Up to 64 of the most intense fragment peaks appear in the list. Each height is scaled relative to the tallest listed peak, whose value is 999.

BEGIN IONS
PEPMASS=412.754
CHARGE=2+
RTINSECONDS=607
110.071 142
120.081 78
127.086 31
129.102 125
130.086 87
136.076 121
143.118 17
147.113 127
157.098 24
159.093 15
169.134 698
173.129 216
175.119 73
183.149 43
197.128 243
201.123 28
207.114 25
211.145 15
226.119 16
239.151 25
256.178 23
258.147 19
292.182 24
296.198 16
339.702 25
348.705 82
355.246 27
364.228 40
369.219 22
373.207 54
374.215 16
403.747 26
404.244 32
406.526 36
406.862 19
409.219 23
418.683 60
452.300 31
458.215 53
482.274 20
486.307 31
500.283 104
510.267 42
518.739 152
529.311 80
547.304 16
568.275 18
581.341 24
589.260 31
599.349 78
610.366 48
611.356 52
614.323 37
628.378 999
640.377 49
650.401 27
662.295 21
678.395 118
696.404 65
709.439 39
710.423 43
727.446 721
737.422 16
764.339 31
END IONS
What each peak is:
129.102 y1-H2O
130.086 y1-NH3
147.113 y1
169.134 a2
197.128 b2
256.178 int. VR
258.147 y2-H2O
296.198 b3
339.702 b6++
355.246 int. VVR
364.228 y6++
373.207 y3
403.747 precursor-H2O++
404.244 precursor-NH3++
452.300 b4
482.274 int. VRPE
529.311 y4
610.366 y5-H2O
611.356 y5-NH3
628.378 y5
650.401 a6
678.395 b6
709.439 y6-H2O
710.423 y6-NH3
727.446 y6
Top hit: PVVRPEK
Confidence: 98%
Formula: C37H65N11O10
Calculated mass: 823.4916 Da
Explained intensity: 66%
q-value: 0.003

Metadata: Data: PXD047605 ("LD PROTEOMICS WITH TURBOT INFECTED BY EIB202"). This one is from Scophthalmus maximus. Sample conditions: material: liver lipid droplets; time: 48 hours post-injection; treatment: PBS injection (control). The digest was prepared with trypsin. Instrument: Q Exactive HF, HCD.